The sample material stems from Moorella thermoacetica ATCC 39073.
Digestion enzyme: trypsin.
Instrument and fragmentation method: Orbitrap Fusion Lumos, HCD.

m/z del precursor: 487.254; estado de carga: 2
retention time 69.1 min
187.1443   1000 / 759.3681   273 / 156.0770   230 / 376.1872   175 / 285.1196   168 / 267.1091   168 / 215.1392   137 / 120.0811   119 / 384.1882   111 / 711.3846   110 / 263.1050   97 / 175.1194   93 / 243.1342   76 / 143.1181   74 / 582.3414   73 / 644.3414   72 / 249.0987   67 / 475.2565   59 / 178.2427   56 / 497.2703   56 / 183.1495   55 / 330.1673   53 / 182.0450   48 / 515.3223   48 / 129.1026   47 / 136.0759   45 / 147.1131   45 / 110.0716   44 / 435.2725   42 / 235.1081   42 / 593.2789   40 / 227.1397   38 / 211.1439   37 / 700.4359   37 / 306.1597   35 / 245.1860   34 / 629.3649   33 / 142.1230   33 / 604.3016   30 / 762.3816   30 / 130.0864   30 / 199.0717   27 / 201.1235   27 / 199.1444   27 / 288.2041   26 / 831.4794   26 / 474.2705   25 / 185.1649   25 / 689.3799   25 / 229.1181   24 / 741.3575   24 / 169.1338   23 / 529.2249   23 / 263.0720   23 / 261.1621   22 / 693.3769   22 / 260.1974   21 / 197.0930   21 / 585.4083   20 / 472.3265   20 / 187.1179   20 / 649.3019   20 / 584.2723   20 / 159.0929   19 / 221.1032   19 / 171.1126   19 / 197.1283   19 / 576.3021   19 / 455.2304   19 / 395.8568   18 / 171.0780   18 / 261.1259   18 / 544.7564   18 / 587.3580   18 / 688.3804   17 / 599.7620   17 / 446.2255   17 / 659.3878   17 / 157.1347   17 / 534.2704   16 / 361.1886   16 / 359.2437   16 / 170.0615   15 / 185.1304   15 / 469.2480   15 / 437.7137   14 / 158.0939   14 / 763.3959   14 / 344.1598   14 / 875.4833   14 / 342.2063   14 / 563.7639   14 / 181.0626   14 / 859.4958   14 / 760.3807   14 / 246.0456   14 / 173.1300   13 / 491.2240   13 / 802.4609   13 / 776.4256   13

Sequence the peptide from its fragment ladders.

Charge 2+ and m/z 487.254 put the neutral mass of the precursor at 972.493 Da.

With water plus a proton (19.018) as the starting point, the y ladder from the C-terminus reads:
y1 156.0770: +137.0592 = H
y2 285.1196: +129.0426 = E
y3 384.1882: +99.0686 = V
y4 497.2703: +113.0821 = L/I
y5 644.3414: +147.0711 = F
y6 759.3681: +115.0267 = D
Subtract the last y ion from the whole peptide (MH+): 214.13 = a gap consistent with L/I + T

b series, read from the N-terminus, beginning at a proton (1.007):
b2 215.1392: +214.1319 = a gap consistent with L/I + T
b3 330.1673: +115.0281 = D

Sequence with mass gaps: (214.1319 Da)DFLVEH. L = Leu or Ile.

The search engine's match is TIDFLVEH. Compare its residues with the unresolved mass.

TI accounts for the 214.1319 gap (calc. 214.132).
Its calculated mass is 972.492 Da, and the precursor gives 972.493.

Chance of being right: 99%
Peaks accounted for:
156.0770 y1+
285.1196 y2+
384.1882 y3+
497.2703 y4+
644.3414 y5+
759.3681 y6+
215.1392 b2+
330.1673 b3+
267.1091 y2-H2O+
741.3575 y6-H2O+
197.1283 b2-H2O+
187.1443 a2+
201.1235 int ID-CO
229.1181 int ID
235.1081 int DF-CO
261.1621 int FL
263.1050 int DF
376.1872 int IDF
475.2565 int DFLV
110.0716 Imm-H
120.0811 Imm-F